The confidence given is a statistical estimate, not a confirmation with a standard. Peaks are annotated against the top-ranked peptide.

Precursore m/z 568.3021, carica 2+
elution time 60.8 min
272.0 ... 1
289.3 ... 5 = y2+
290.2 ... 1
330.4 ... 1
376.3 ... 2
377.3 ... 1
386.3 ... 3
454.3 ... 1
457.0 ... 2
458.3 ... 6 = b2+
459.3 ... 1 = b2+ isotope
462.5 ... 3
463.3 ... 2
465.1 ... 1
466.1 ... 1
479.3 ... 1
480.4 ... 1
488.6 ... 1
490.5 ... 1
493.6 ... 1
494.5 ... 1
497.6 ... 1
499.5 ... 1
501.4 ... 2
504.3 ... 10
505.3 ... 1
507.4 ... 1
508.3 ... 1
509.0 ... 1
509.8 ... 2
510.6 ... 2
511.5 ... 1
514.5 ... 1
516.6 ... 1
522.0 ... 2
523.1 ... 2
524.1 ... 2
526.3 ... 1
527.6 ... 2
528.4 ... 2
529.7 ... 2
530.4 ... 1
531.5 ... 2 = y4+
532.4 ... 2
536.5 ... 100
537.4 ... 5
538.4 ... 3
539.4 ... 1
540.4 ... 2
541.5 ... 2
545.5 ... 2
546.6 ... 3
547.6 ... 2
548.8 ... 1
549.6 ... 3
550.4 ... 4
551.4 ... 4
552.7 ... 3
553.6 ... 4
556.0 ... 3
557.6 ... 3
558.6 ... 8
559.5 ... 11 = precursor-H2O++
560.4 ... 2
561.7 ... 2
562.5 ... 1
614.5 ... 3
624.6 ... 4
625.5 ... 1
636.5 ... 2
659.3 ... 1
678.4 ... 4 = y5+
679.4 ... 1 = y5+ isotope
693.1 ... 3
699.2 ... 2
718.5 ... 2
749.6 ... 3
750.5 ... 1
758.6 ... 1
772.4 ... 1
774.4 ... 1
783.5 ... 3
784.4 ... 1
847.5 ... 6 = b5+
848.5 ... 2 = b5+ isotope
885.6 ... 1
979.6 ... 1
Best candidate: (tmt)-IDM(ox)IENR (0.90)
Modifications: a TMT 6/10/11-plex tag on the N-terminus and oxidation on M3
Elemental formula: C44[13C]4H83N12[15N]O16S
Calculated mass: 1134.5906 Da
Intensity explained: 13%
Bonds covered: 3 of 6
Protein: Argininosuccinate synthase (argG, Q31SC8)
Residues: 258-264
Residues whose order the peaks leave open: I1-D2, I4-E5, N6-R7

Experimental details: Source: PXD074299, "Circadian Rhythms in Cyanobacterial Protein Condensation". Species sampled: Synechococcus elongatus PCC 7942 = FACHB-805. The sample: strain: PCC 7942; time: dawn; extract: insoluble pellet fraction. Proteins were digested with trypsin. The fragmentation method was CID, and the measurements were made on Orbitrap Fusion Lumos. Fragments were measured at unit resolution, so match them within 0.5 m/z.